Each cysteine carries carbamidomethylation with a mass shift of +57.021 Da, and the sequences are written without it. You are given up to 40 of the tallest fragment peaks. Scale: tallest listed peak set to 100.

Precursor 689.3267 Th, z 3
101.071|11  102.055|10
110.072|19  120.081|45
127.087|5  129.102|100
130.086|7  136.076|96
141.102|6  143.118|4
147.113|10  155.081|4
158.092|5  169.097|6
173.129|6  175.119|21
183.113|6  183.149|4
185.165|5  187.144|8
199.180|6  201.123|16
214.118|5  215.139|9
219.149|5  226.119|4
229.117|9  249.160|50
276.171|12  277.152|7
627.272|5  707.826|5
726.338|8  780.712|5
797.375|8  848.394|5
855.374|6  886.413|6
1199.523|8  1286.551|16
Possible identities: {"YIEVFKSSQEEVRSYSD": 0.90}
Mods: none
Mass error: -2.8 ppm
Share of listed intensity explained: 54%
Protein: Heterogeneous nuclear ribonucleoprotein F (HNRNPF, P52597)
Protein's organism: Homo sapiens
Precursor neutral mass: 2064.958 Da
Order taken from the database: Y1-I2, E3-F5, S8-E10, R13-D17
Peaks accounted for:
- y5, 627.272
- y6, 726.338
- y7, 855.374
- y10, 1199.523
- y11, 1286.551
- y12++, 707.826
- b2, 277.152
- y15-H2O++, 886.413
- a2, 249.160
- int EV-CO, 201.123
- int EV, 229.117
- int FK, 276.171
- immonium Q, 101.071
- immonium E, 102.055
- immonium F, 120.081
- immonium Y, 136.076

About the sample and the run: The biological material was derived from Homo sapiens. Sample conditions: material: peripheral blood mononuclear cells; treatment: inflammatory stimulation plus dexamethasone; extract: nuclear proteins; method: Q Exactive LC-MS/MS. Tandem mass spectra were obtained by HCD.